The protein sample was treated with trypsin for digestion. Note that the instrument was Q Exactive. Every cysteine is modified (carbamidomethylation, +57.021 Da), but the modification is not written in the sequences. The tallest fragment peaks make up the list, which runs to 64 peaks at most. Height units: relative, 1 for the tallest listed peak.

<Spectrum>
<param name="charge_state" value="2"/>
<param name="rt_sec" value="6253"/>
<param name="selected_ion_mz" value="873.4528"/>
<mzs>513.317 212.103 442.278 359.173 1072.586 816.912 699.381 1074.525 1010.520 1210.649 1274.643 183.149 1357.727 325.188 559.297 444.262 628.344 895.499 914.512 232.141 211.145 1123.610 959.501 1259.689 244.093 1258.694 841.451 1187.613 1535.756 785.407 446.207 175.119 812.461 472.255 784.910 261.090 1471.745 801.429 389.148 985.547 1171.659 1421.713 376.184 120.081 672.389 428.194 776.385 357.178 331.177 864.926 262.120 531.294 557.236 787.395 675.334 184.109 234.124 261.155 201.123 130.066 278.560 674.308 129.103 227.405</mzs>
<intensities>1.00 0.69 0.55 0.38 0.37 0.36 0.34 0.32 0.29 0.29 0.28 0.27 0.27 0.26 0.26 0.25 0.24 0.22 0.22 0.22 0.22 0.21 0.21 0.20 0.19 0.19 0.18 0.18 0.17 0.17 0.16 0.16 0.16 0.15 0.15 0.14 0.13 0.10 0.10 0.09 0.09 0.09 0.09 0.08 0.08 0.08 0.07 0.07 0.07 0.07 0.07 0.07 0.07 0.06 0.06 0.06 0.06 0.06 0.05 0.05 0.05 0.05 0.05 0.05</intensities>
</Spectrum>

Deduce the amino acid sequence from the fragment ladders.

The precursor ion (m/z 873.4528, charge 2+) has a neutral mass of 1744.891 Da.

From a start of water plus a proton (19.018), the y ions read from the C-terminal end:
y1 175.119: +156.101 = R
y2 232.141: +57.022 = G
y4 442.278: +210.137 = a gap (could be L/I + P, in either order)
y5 513.317: +71.039 = A
y6 628.344: +115.027 = D
y7 699.381: +71.037 = A
y8 812.461: +113.080 = L/I
y9 959.501: +147.040 = M(+15.99)
y10 1074.525: +115.024 = D
y11 1187.613: +113.088 = L/I
y12 1274.643: +87.030 = S
y13 1421.713: +147.070 = F
y14 1535.756: +114.043 = N
Gap from the last y ion to MH+: 210.14 = a gap (could be L/I + P, in either order)

b series from the N-terminal end, starting value H+ (1.007):
b2 211.145: +210.138 = a gap (could be L/I + P, in either order)
b3 325.188: +114.043 = N
b4 472.255: +147.067 = F
b(n) 787.395: +315.140 = a gap (could be E + W, in either order)

So far the sequence reads (210.138 Da)NFSLDM(ox)LADA(210.137 Da)GR, with masses in place of the unread parts. Mass does not tell L from I, so L stands for either.

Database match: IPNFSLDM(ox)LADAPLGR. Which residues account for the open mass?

The gap of 210.138 is IP, calculated 210.137.
The gap of 210.137 is PL, calculated 210.137.
Whole peptide: calculated 1744.882 Da, measured 1744.891.

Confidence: 99%
Fragment ions: 120.08 F immonium | 175.12 y1 | 183.15 a2 | 184.11 internal PN-28 | 201.12 internal SL | 211.15 b2 | 212.10 internal PN | 232.14 y2 | 234.12 internal NF-28 | 262.12 internal NF | 325.19 b3 | 359.17 internal PNF | 442.28 y4 | 444.26 a4 | 446.21 internal PNFS | 472.26 b4 | 513.32 y5 | 628.34 y6 | 699.38 y7 | 784.91 y15-64^2 | 785.41 y15-64^2 M+1 | 787.40 b7 | 812.46 y8 | 816.91 y15^2 | 841.45 p-64^2 | 895.50 y9-64 | 959.50 y9 | 1074.53 y10 | 1123.61 y11-64 | 1187.61 y11 | 1210.65 y12-64 | 1274.64 y12 | 1421.71 y13 | 1535.76 y14